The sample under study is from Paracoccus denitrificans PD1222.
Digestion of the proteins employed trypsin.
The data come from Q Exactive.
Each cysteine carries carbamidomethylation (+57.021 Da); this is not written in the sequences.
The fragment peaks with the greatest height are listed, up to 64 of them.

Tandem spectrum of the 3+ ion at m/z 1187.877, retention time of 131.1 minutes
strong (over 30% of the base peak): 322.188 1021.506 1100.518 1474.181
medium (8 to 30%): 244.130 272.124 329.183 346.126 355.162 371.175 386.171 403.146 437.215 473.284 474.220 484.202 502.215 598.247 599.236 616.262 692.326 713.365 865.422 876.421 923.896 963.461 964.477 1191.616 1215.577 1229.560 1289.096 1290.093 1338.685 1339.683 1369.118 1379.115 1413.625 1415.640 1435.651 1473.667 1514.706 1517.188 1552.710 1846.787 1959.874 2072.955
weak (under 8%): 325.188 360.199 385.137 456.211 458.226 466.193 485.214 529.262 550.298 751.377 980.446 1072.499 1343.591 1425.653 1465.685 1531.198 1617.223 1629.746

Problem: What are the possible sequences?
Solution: TENGVNPLCFGQTALLGCDVWEHSYYIDFR
Probability correct: 0.99

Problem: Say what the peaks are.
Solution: y2+ = 322.188, int NPL = 325.188, int PLC = 371.175, b4-NH3+ = 385.137, y3+ = 437.215, b5-NH3+ = 484.202, y4+ = 550.298, b6-NH3+ = 598.247, y5+ = 713.365, y6+ = 876.421, y14++ = 923.896, y7+ = 963.461, y15++ = 980.446, y17++ = 1072.499, y8+ = 1100.518, y20++ = 1215.577, y9+ = 1229.560, y21++ = 1289.096, b24++ = 1343.591, y22++ = 1369.118, y10+ = 1415.640, y23++ = 1425.653, y24-NH3++ = 1465.685, y24++ = 1474.181, y11+ = 1514.706, y25++ = 1531.198, y12+ = 1629.746, y14+ = 1846.787, y15+ = 1959.874, y16+ = 2072.955

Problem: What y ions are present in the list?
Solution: y2, y3, y4, y5, y6, y7, y8, y9, y10, y11, y12, y14, y15, y16, y17, y20, y21, y22, y23, y24 and y25.

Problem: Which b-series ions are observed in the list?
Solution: b24.

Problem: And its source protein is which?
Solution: Superoxide dismutase (Pden_0518, A1AZD6), residues 146 to 175.

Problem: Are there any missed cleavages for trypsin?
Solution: No site was missed.